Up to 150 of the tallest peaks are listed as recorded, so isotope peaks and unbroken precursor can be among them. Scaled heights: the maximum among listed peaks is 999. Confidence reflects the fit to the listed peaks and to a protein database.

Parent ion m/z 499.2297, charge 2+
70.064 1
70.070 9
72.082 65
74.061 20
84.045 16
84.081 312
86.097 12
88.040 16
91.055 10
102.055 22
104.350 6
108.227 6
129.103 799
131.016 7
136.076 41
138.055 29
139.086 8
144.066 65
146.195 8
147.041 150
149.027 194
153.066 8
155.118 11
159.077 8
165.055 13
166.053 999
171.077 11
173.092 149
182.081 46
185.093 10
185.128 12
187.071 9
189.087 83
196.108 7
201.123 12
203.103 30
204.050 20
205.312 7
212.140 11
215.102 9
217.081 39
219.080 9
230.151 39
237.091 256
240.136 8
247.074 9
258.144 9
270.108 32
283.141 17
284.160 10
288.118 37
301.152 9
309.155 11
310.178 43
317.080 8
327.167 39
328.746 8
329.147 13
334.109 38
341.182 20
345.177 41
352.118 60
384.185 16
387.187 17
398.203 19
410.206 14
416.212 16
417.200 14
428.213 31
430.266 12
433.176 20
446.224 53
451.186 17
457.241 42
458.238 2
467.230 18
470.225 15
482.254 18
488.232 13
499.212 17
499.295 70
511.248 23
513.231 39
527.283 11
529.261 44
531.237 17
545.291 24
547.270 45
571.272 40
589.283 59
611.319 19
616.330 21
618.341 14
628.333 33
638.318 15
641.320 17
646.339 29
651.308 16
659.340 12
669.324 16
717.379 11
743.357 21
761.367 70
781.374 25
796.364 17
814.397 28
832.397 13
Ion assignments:
- 72.082: imm V
- 74.061: imm T
- 84.081: imm K-NH3
- 88.040: a1
- 102.055: y1-CH4SO
- 159.077: int. DA-CO
- 166.053: y1
- 173.092: y2-CH4SO
- 185.093: int. TT-H2O
- 187.071: int. DA
- 189.087: a2
- 201.123: int. TV
- 203.103: int. TT
- 212.140: int. TK-H2O
- 215.102: b4-NH3(2+)
- 217.081: b2
- 219.080: y2-H2O
- 230.151: int. TK
- 237.091: y2
- 288.118: y3-CH4SO
- 327.167: b3-H2O
- 334.109: y3-H2O
- 345.177: b3
- 352.118: y3
- 387.187: y4-CH4SO
- 417.200: int. TTVD
- 428.213: b4-H2O
- 430.266: int. KTTV
- 433.176: y4-H2O
- 446.224: b4
- 451.186: y4
- 467.230: precursor-CH4SO(2+)
- 488.232: y5-CH4SO
- 529.261: b5-H2O
- 547.270: b5
- 589.283: y6-CH4SO
- 618.341: a6
- 628.333: b6-H2O
- 646.339: b6
- 717.379: y7-CH4SO
- 743.357: b7-H2O
- 761.367: b7
- 781.374: y7
- 814.397: b8-H2O
- 832.397: b8
Putative IDs: {"DTKTTVDAM(ox)": 0.99}
Molecular formula: C39H68N10O18S
Monoisotopic mass: 996.4434 Da
Cleavages seen: 7 of 8
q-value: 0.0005
Species: Homo sapiens
Order taken from the database: D1-T2

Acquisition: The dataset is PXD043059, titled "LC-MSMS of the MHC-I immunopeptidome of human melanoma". The sample comes from Homo sapiens. Sample conditions: extract: MHC class I immunoprecipitated peptides. Take into account that no protease digestion was applied to these peptides. Instrument of acquisition: orbitrap.